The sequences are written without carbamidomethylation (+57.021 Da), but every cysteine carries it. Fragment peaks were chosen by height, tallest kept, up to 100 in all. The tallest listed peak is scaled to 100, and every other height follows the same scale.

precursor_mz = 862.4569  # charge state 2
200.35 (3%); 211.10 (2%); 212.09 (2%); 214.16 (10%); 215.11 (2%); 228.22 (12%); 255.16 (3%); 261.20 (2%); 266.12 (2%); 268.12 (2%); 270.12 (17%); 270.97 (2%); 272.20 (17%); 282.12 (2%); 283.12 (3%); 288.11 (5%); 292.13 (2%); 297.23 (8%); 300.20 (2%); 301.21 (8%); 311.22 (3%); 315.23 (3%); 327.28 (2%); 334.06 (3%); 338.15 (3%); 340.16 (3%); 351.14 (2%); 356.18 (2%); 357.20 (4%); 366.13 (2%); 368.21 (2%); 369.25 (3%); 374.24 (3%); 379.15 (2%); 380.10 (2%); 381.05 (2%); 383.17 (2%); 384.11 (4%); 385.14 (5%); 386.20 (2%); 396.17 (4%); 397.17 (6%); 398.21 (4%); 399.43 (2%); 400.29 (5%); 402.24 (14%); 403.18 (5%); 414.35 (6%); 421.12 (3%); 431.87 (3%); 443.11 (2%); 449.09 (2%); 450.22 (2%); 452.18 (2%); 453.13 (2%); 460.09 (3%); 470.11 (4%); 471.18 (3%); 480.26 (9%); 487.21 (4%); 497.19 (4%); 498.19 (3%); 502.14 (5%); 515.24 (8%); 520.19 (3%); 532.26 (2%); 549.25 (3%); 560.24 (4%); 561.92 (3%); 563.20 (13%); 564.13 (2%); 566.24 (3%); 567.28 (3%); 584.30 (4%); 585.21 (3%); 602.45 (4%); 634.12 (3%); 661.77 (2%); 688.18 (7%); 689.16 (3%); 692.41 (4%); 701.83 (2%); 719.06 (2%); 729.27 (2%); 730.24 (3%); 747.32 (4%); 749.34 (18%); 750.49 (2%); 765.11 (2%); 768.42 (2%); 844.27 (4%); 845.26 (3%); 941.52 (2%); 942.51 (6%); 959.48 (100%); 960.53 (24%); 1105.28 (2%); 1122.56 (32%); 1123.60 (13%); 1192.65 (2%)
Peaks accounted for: y_2 +PR at 272.20 | y_3 +K at 400.29 | y_4 +Y at 563.20 | y_5 +E at 692.41 | y_6 +G at 749.34 | y_8 +PI at 959.48 | y_8^2+ at 480.26 | y_9 +Y at 1122.56 | b_3 +TSV at 288.11 | b_4 +N at 402.24 | b_5 +L at 515.24 | y_3-17 at 383.17 | y_8-18 at 941.52 | y_8-17 at 942.51 | b_3-18 at 270.12 | b_4-18 at 384.11 | b_4-17 at 385.14 | b_5-18 at 497.19 | b_6-18 at 584.30 | b_7-18 at 747.32 | a_4 at 374.24 | a_5 at 487.21 | b_4 iso1 at 403.18 | y_4 iso1 at 564.13 | y_6 iso1 at 750.49 | y_8 iso1 at 960.53 | y_9 iso1 at 1123.60
Assignment: TSVNLSYPIGEYKPR - confident, 99%
Elemental formula: C78H122N20O24
Theoretical neutral mass: 1722.8941 Da
Error: +3.0 ppm

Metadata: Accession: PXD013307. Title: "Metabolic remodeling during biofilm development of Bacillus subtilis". The sample material stems from Bacillus subtilis subsp. subtilis NCIB 3610 = ATCC 6051 = DSM 10. Conditions of this sample: strain: NCIB 3610; material: pellicle biofilm cells; time: 28 h. The protease used was trypsin. Peptides were fragmented with HCD. Fragments were measured at unit resolution, so match them within 0.5 m/z.